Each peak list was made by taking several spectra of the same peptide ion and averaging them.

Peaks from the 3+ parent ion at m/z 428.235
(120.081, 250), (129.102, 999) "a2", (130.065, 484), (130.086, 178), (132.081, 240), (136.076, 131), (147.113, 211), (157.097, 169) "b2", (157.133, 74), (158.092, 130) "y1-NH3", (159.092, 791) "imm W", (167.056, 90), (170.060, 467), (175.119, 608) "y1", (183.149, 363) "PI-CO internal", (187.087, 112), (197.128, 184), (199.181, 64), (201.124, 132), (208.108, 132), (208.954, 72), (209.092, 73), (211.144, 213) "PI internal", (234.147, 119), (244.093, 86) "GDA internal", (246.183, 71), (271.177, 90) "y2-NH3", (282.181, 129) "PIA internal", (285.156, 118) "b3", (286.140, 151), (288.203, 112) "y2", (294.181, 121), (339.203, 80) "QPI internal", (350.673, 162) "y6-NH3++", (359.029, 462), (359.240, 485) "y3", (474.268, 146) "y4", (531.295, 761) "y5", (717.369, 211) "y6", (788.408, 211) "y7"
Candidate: GVQPIAWGDALR
Match confidence: 99%
Alternatives: nothing close
Modified residues: none
Chemical formula: C58H91N17O16
Theoretical neutral mass: 1281.6830 Da
Protein match: Anaerobic glycerol-3-phosphate dehydrogenase subunit A (glpA, P0A9C0)

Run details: Organism of origin: Escherichia coli. Fragmentation technique: HCD.